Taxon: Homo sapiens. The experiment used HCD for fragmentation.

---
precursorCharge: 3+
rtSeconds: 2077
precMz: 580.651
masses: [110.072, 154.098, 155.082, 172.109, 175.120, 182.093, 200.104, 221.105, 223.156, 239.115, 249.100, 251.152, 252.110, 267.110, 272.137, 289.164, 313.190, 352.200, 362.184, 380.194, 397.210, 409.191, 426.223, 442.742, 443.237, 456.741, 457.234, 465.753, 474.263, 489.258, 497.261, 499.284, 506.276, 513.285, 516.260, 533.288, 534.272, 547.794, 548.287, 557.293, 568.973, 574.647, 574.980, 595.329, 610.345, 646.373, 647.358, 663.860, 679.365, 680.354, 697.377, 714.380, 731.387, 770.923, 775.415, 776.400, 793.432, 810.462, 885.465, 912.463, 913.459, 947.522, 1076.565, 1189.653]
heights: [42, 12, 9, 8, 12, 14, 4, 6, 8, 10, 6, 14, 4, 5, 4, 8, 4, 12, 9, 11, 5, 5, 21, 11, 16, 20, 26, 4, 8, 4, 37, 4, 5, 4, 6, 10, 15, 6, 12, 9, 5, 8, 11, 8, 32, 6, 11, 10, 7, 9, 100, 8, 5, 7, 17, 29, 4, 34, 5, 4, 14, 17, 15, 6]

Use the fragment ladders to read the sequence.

For precursor m/z 580.651 and charge 3+: neutral mass 1738.931 Da.

From the C-terminus, the y series, with water plus one proton (19.018) as its origin:
y1 175.120: +156.102 = R
y2 289.164: +114.044 = N
y3 426.223: +137.059 = H
y4 497.261: +71.038 = A
y5 610.345: +113.084 = L/I
y6 697.377: +87.032 = S
y7 810.462: +113.085 = L/I
y8 947.522: +137.060 = H
y9 1076.565: +129.043 = E
y10 1189.653: +113.088 = L/I
From the last y ion up to MH+: 550.29 = an unread stretch

b ladder, read from the N-terminal end, beginning with a proton (1.007):
b2 200.104: +199.097 = maybe A + Q; order not shown
b3 313.190: +113.086 = L/I
b? 793.432: +480.242 = an unread stretch

Given the precursor mass, the b ion at 313.190 and the y ion at 1189.653 break bonds that are 238.10 apart: maybe H + T; order not shown

Result: [gap 199.097]L[gap 238.10]LEHLSLAHNR, incomplete where a mass is shown. Each L may be isoleucine.

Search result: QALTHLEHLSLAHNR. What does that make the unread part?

199.097: QA, 199.096 by calculation
238.10: TH, 238.107 by calculation
Whole peptide: calculated 1738.923 Da, measured 1738.931.

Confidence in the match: near certain
Ion assignments: [(110.072, "Imm-H"), (172.109, "a_2"), (175.120, "y_1"), (182.093, "b_2-H2O"), (200.104, "b_2"), (221.105, "internal-TH-H2O"), (223.156, "internal-HL-CO"), (239.115, "internal-TH"), (249.100, "internal-EH-H2O"), (251.152, "internal-HL"), (252.110, "internal-HN"), (267.110, "internal-EH"), (272.137, "y_2-NH3"), (289.164, "y_2"), (313.190, "b_3"), (352.200, "internal-LTH"), (362.184, "internal-HLE-H2O"), (380.194, "internal-HLE"), (426.223, "y_3"), (456.741, "b_8-H2O++"), (457.234, "b_8-NH3++"), (474.263, "y_8++"), (497.261, "y_4"), (513.285, "b_9-H2O++"), (533.288, "b_5-H2O"), (534.272, "b_5-NH3"), (557.293, "b_10-NH3++"), (574.647, "precursor-H2O+++"), (574.980, "precursor-NH3+++"), (595.329, "y_10++"), (610.345, "y_5"), (646.373, "b_6-H2O"), (647.358, "b_6-NH3"), (663.860, "y_11++"), (679.365, "y_6-H2O"), (680.354, "y_6-NH3"), (697.377, "y_6"), (714.380, "y_12++"), (770.923, "y_13++"), (775.415, "b_7-H2O"), (776.400, "b_7-NH3"), (793.432, "b_7"), (810.462, "y_7"), (913.459, "b_8-NH3"), (947.522, "y_8"), (1076.565, "y_9"), (1189.653, "y_10")]